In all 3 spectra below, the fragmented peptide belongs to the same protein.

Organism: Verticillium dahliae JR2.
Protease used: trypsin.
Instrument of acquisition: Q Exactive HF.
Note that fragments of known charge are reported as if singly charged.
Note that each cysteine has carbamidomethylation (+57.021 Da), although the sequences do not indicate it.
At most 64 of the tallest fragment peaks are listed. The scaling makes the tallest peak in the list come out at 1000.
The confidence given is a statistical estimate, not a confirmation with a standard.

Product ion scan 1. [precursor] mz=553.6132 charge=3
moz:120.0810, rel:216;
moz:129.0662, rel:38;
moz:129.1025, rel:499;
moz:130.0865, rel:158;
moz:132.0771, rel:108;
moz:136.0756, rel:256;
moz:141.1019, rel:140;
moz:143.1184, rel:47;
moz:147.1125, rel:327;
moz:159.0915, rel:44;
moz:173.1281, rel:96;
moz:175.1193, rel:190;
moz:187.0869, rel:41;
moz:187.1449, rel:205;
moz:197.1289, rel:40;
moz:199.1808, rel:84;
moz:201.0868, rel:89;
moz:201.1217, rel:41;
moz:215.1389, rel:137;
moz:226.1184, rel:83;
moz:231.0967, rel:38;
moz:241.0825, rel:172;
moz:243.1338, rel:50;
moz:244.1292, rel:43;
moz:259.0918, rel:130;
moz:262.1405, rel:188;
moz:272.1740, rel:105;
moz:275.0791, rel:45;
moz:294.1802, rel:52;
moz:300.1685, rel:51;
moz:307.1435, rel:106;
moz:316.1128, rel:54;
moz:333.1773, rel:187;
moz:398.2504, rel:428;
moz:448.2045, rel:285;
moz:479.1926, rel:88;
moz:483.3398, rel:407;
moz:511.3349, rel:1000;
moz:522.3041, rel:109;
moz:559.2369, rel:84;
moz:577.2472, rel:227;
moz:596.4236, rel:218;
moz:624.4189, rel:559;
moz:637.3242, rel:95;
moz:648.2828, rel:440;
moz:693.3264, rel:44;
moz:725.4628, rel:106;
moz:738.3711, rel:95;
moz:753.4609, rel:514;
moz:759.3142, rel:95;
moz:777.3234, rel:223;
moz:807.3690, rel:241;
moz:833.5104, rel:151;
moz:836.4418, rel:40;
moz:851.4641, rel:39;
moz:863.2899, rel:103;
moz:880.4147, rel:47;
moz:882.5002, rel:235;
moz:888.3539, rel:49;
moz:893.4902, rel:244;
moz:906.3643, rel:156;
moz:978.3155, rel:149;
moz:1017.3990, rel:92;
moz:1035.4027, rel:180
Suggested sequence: RLQLLEEEAEDADK, secure
Ions assigned:
129.1025	y1-H2O
130.0865	y1-NH3
147.1125	y1
201.0868	int EA
215.1389	int LE-CO
231.0967	int EE-CO
241.0825	int EE-H2O
243.1338	int LE
244.1292	y2-H2O
259.0918	int EE
262.1405	y2
316.1128	int AED
333.1773	y3
398.2504	b3
448.2045	y4
483.3398	a4
511.3349	b4
559.2369	y5-H2O
577.2472	y5
596.4236	a5
624.4189	b5
648.2828	y6
725.4628	a6
753.4609	b6
759.3142	y7-H2O
777.3234	y7
882.5002	b7
888.3539	y8-H2O
906.3643	y8
1017.3990	y9-H2O
1035.4027	y9

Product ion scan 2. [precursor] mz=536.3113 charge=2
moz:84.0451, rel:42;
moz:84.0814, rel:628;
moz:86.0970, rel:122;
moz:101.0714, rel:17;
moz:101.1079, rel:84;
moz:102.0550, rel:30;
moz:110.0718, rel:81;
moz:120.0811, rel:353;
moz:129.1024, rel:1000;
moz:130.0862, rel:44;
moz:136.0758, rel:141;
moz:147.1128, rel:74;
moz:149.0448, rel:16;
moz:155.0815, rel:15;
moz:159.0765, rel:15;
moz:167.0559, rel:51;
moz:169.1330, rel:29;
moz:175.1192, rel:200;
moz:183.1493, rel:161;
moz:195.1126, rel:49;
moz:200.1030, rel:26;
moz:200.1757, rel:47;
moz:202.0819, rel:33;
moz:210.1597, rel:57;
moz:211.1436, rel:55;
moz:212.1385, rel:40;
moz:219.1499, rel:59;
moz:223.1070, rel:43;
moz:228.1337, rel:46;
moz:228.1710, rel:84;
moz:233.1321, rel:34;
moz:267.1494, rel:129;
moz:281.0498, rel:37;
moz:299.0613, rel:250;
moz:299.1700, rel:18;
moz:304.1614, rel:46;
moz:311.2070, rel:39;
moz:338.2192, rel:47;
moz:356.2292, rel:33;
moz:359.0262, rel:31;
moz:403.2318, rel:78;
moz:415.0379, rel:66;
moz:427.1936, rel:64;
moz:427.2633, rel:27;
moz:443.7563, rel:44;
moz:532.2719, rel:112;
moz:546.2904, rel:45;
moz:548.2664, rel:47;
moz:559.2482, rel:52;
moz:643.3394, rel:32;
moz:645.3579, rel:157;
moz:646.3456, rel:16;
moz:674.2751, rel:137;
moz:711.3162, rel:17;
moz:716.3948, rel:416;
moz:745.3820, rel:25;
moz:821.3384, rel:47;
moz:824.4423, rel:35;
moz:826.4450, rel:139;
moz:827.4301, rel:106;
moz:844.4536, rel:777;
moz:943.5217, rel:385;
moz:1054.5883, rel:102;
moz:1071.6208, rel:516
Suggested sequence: KVQALEVER, secure
Ions assigned:
84.0451	Imm-E-H2O
84.0814	Imm-K-NH3
86.0970	Imm-L/I
101.0714	Imm-Q
101.1079	a1
102.0550	Imm-E
175.1192	y1
200.1757	a2
210.1597	b2-H2O
211.1436	b2-NH3
228.1710	b2
299.1700	int VQA
304.1614	y2
338.2192	b3-H2O
356.2292	b3
403.2318	y3
427.2633	b4
532.2719	y4
645.3579	y5
716.3948	y6
826.4450	y7-H2O
827.4301	y7-NH3
844.4536	y7
943.5217	y8
1071.6208	precursor

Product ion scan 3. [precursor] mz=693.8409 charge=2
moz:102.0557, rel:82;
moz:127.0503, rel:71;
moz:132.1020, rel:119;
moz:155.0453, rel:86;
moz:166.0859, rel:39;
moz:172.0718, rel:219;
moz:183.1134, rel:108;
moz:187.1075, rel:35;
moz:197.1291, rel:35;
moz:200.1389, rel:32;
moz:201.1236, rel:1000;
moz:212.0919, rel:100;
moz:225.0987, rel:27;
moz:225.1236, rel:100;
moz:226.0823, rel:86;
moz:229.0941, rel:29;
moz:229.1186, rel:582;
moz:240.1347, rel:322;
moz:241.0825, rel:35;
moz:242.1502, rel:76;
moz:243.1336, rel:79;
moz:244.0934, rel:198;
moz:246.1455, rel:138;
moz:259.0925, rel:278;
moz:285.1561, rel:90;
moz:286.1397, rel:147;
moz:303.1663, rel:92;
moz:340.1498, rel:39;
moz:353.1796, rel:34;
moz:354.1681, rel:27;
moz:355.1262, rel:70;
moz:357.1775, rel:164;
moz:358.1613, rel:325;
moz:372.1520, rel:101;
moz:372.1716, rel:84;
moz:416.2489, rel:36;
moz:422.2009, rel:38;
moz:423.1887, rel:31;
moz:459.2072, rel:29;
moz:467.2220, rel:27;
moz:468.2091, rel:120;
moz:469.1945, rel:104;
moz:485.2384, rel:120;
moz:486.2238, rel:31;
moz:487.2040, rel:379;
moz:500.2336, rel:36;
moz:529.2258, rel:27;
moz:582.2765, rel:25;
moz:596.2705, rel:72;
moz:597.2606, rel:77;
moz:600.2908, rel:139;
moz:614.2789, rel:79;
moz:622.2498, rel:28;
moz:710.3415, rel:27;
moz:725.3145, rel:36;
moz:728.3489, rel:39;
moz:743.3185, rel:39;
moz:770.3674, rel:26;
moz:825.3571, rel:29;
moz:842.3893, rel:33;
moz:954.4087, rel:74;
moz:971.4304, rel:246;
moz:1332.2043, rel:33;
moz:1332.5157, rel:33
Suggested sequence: DLEELQNEIGNI, secure
Ions assigned:
102.0557	Imm-E
132.1020	y1
172.0718	int GN
201.1236	a2
225.1236	int LE-H2O
226.0823	int NE-H2O
229.1186	b2
241.0825	int EE-H2O
242.1502	int LQ
243.1336	int LE
244.0934	int NE
246.1455	y2
259.0925	int EE
285.1561	y3-H2O
286.1397	y3-NH3
303.1663	y3
340.1498	b3-H2O
357.1775	int NEI
358.1613	b3
372.1520	int QNE
416.2489	y4
459.2072	a4
469.1945	b4-H2O
485.2384	int ELQN
487.2040	b4
500.2336	int EELQ
582.2765	b5-H2O
600.2908	b5
710.3415	b6-H2O
728.3489	b6
770.3674	y7-NH3
825.3571	b7-NH3
842.3893	b7
954.4087	b8-NH3
971.4304	b8

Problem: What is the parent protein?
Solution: Tropomyosin (BJF96_g1428, A0A2J8D5W4).

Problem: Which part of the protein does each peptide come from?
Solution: RLQLLEEEAEDADK (87-100), KVQALEVER (122-130), DLEELQNEIGNI (150-161).

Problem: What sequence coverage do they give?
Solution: They cover 22% of the protein, 35 of its 161 residues.